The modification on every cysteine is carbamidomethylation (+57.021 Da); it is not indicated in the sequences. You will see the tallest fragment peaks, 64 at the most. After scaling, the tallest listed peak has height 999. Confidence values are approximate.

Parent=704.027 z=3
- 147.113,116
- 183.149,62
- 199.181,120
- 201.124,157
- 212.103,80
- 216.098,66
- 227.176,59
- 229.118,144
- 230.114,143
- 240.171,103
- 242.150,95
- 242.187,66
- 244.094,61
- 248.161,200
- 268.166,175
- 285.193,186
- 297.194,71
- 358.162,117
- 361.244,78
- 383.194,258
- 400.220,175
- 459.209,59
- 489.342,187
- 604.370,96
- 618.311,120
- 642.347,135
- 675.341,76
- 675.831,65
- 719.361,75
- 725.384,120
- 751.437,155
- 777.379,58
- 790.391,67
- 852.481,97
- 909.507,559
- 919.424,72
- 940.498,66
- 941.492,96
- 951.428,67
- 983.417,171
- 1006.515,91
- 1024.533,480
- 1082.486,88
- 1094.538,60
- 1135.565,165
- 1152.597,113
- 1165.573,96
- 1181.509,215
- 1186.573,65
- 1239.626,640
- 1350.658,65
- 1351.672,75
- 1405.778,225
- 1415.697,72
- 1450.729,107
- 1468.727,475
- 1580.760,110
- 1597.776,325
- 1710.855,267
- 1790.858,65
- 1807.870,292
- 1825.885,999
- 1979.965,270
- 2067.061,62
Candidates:
1. LK(carb)DLETQSQDGTFDKLTK: 85%
Formula: C90H148N24O34 | Intensity explained: 79% | Precursor neutral mass: 2109.059 Da | Residues the ladder does not order: L1-K2, T6-Q7
Identified fragments: 147.11 y_1 +K | 248.16 y_2 +T | 361.24 y_3 +L | 489.34 y_4 +K | 604.37 y_5 +D | 751.44 y_6 +F | 852.48 y_7 +T | 909.51 y_8 +G | 1024.53 y_9 +D | 1152.60 y_10 +Q | 1239.63 y_11 +S | 1468.73 y_13 +TQ | 1597.78 y_14 +E | 1710.86 y_15 +L | 1825.89 y_16 +D | 285.19 b_2 +LK(carb) | 400.22 b_3 +D | 642.35 b_5 +LE | 1006.52 y_9-H2O | 1135.57 y_10-NH3 | 1350.66 y_12-NH3 | 675.34 y_12-H2O++ | 675.83 y_12-NH3++ | 1450.73 y_13-H2O | 1580.76 y_14-NH3 | 790.39 y_14-H2O++ | 1807.87 y_16-H2O | 1979.97 y_17-NH3 | 268.17 b_2-NH3 | 383.19 b_3-NH3 | 725.38 b_6-H2O | 201.12 int. DL-CO | 212.10 int. TQ-H2O | 216.10 int. QS | 229.12 int. DL | 230.11 int. TQ | 242.19 int. KL | 244.09 int. QD | 358.16 int. DLE | 459.21 int. DLET | 1351.67 y_12-NH3 iso1

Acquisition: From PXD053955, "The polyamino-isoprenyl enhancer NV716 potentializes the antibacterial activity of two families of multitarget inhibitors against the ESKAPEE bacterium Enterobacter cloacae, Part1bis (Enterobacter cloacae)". Taxon: Enterobacter cloacae. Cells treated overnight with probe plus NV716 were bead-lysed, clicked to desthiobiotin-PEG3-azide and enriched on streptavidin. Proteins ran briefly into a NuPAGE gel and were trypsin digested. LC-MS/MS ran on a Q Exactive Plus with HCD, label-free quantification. Sample conditions: strain: ATCC 23355; material: cell lysate; extract: streptavidin enrichment of click-labelled proteins. Digestion was done with trypsin. The measurements were made on Q Exactive Plus. Fragments with a clear isotope pattern were recalculated as singly charged ions.